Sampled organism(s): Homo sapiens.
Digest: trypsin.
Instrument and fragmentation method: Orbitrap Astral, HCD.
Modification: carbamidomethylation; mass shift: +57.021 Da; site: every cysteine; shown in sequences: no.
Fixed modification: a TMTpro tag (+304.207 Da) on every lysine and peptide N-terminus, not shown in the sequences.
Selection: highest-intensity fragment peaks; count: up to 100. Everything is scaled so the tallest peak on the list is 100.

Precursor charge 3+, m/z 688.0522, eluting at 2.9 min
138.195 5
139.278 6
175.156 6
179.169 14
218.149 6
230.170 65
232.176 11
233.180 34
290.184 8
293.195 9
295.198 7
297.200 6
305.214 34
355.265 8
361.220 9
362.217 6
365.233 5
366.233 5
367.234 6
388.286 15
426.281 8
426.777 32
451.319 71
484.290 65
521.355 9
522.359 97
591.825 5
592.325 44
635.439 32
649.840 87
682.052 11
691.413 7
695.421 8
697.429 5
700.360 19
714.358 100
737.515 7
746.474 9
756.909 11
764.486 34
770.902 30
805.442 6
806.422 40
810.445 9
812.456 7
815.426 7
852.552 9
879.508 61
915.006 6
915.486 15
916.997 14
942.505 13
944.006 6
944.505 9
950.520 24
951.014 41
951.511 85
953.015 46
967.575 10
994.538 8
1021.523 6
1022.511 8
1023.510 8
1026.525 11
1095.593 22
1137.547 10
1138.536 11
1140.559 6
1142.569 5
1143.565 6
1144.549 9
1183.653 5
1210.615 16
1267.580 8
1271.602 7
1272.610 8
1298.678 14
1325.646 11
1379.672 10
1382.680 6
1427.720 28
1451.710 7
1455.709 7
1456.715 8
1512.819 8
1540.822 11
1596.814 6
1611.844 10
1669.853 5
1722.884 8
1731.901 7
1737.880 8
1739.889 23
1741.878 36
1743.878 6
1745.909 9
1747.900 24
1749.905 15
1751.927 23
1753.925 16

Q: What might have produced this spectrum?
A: KDDTDDEIAK
Assignment confidence: 99%

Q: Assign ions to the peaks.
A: 305.214 whole tag; 426.777 b_2^2; 451.319 y_1; 484.290 b_3^2; 522.359 y_2; 592.325 b_5^2; 635.439 y_3; 649.840 b_6^2; 682.052 precursor-18^3; 714.358 b_7^2; 737.515 b_1; 746.474 y_4-18; 764.486 y_4; 770.902 b_8^2; 806.422 b_9^2; 852.552 b_2; 879.508 y_5; 967.575 b_3; 994.538 y_6; 1095.593 y_7; 1183.653 b_5; 1210.615 y_8; 1298.678 b_6; 1325.646 y_9; 1427.720 b_7; 1540.822 b_8; 1611.844 b_9

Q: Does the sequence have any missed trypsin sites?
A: 1 skipped, after K1.

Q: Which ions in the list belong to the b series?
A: b1, b2, b3, b5, b6, b7, b8 and b9.